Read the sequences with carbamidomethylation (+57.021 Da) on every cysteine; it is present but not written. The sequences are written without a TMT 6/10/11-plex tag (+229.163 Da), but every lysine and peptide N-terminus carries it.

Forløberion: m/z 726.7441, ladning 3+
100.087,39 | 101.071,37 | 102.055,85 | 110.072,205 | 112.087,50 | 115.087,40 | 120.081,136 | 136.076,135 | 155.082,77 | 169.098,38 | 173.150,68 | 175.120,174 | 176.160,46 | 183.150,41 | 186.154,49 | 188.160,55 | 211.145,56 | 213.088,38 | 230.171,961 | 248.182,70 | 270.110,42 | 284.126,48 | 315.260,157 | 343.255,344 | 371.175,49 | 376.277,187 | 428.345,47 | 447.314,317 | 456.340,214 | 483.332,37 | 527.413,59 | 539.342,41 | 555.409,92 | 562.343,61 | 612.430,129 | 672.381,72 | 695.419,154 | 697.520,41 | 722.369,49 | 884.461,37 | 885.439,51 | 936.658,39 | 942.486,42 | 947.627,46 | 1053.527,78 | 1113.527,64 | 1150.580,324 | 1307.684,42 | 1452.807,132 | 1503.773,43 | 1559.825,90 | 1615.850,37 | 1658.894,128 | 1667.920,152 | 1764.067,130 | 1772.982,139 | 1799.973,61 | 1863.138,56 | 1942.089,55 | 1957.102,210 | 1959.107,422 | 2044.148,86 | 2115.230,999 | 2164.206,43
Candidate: LIVGLM[Oxidation]RPPAYCDAK
Confidence: 99%
Lower-ranked matches: none found
Mods: oxidation on M6
Calculated monoisotopic mass: 2177.2106 Da
Bond coverage: 11 of 14
Neutral mass: 2177.210 Da
Order not shown by the fragments: L5-R7, P9-A10
Ion assignments: 112.087 immonium R-NH3, 136.076 immonium Y, 230.171 intact tag, 315.260 a1, 343.255 b1, 376.277 y1, 428.345 a2, 447.314 y2, 456.340 b2, 527.413 a3, 555.409 b3, 562.343 y3, 612.430 b4, 722.369 y4, 885.439 y5, 1053.527 y7, 1150.580 y8, 1559.825 y12-CH4SO, 1658.894 y13-CH4SO, 1667.920 b13-CH4SO

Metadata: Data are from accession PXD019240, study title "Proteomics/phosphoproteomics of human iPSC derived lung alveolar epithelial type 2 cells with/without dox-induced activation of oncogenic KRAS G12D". The sample derives from Homo sapiens. Sample conditions: strain: iPSC line with NKX2-1 GFP and SFTPC tdTomato reporters; material: iPSC-derived alveolar epithelial type 2 cells; genotype: doxycycline-inducible KRAS G12D in AAVS1; extract: whole proteome; tmt mix: doxycycline vs vehicle. Proteins were cut into peptides with trypsin. Tandem mass spectra were obtained on Q Exactive HF-X. The peak lists were processed by MaxQuant, which moves fragments of known charge to their 1+ m/z.